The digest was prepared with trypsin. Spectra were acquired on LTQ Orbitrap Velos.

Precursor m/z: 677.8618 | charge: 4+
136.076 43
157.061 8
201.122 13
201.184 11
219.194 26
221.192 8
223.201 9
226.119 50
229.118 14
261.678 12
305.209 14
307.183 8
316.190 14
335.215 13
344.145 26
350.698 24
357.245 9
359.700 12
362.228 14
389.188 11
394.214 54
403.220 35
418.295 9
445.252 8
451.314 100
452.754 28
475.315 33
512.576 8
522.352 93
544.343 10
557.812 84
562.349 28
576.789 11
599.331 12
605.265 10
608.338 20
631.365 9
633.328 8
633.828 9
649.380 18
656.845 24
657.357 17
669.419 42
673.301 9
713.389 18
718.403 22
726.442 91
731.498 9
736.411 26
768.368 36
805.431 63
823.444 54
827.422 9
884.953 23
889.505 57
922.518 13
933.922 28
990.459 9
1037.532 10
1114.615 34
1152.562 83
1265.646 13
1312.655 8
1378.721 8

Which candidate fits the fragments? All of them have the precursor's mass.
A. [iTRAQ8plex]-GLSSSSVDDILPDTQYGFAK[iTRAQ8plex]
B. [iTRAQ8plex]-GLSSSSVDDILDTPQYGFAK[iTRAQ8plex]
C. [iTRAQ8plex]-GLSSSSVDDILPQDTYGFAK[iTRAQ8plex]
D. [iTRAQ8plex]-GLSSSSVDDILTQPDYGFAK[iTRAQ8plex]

Answer: B ([iTRAQ8plex]-GLSSSSVDDILDTPQYGFAK[iTRAQ8plex]).

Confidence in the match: 99%
Matched peaks: y_1 451.314, y_2 522.352, y_2^2 261.678, y_3 669.419, y_3^2 335.215, y_4 726.442, y_5 889.505, y_5^2 445.252, y_7 1114.615, y_7^2 557.812, y_8^2 608.338, b_1 362.228, b_2 475.315, b_3 562.349, b_4 649.380, b_5 736.411, b_6 823.444, b_7 922.518, b_8 1037.532, b_9 1152.562, b_10 1265.646, b_11 1378.721, y_8-H2O^2 599.331, y_9-H2O^2 656.845, y_10-H2O^2 713.389, y_13-H2O^2 884.953, b_3-H2O 544.343, b_4-H2O 631.365, b_5-H2O 718.403, b_6-H2O 805.431, internal-LS 201.122, internal-PQ 226.119, internal-DI 229.118, internal-DDI 344.145, Y immonium 136.076, tag ion 305.209